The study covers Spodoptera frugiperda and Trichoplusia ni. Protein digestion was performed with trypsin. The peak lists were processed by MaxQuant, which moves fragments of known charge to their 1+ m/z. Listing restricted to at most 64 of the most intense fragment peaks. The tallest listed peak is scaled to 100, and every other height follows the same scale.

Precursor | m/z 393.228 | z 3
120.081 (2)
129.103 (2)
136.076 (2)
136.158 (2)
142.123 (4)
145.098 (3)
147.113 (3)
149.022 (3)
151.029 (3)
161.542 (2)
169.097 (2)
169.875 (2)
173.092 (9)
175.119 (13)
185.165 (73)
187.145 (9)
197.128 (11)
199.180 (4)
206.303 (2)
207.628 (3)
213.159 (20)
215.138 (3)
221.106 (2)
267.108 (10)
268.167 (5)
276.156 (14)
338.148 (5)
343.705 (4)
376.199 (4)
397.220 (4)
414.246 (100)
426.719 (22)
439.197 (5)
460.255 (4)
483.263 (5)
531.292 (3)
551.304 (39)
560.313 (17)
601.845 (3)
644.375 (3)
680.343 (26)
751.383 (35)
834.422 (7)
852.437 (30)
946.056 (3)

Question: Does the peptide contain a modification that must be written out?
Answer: No, none.

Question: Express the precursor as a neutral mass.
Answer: The neutral mass is 1176.662 Da, from (m/z − 1.00728) × 3.

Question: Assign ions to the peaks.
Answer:
- y4, 414.246
- a2, 185.165
- y5, 551.304
- y7, 751.383
- y8, 852.437
- y6, 680.343
- y8++, 426.719
- b2, 213.159
- y5++, 276.156
- y1, 175.119
- int(LT-H2O), 197.128
- int(EH), 267.108
- int(TA), 173.092
- int(LT-CO), 187.145
- y8-H2O, 834.422
- int(AEH), 338.148
- y9++, 483.263
- y7++, 376.199
- y4-NH3, 397.220
- int(LT), 215.138
- int(TA-CO), 145.098
- y4++, 207.628
- int(PA), 169.097

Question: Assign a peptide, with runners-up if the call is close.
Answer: LVLTAEHPAAR
P(correct): 0.99
Competing matches: none

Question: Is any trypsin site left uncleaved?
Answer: Zero.

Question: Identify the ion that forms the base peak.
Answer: What appears at m/z 414.246 is y4, namely the last 4 residues (PAAR), charge 1+.

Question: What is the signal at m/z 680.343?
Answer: You are looking at y6 at m/z 680.343, which corresponds to the last 6 residues (EHPAAR), charge 1+.

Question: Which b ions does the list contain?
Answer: b2.